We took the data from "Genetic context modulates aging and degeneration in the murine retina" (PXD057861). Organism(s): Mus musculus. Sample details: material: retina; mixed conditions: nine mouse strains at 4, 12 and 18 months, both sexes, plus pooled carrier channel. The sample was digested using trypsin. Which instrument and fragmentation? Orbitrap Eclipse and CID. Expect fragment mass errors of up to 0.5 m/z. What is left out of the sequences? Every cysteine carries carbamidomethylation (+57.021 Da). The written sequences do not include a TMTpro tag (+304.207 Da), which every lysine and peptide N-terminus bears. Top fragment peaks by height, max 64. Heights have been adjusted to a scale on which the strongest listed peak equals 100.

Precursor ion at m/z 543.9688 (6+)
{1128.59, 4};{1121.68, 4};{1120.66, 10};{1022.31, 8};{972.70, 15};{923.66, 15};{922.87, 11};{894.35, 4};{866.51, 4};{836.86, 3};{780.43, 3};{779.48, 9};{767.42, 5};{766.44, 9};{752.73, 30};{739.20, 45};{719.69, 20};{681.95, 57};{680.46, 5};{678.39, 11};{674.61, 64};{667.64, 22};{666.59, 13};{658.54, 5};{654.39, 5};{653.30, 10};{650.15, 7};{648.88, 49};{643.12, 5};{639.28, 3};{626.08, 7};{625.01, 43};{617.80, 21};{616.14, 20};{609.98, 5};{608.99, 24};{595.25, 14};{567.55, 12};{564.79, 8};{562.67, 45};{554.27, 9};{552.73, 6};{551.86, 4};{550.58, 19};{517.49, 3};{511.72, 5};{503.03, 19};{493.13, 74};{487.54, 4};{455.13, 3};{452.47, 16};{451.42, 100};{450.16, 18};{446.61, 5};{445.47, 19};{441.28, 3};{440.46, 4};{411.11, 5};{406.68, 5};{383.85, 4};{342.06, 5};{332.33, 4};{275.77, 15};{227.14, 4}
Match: DYVDHVSQVEPVDGVVLVDPELVK (confidence 99%)
Mods: only the fixed ones
Molecular formula: C135[13C]14H238N30[15N]4O46
Calculated mass: 3257.7681 Da
Explained intensity: 43%
Bond coverage: 13 of 23
From protein: S-arrestin (Sag, P20443)
Position in protein: 31-54
Annotation:
mz,ion
275.77,y2(2+)
332.33,y3(2+)
445.47,y5(2+)
451.42,y1
452.47,y1 M+1
503.03,y6(2+)
517.49,b6(2+)
550.58,y2
608.99,y8(2+)
625.01,b8(2+)
658.54,y9(2+)
674.61,b9(2+)
739.20,b10(2+)
779.48,b4-18
780.43,b4-18 M+1
922.87,b14(2+)
972.70,b15(2+)
1022.31,b16(2+)
1120.66,b7
1121.68,b7 M+1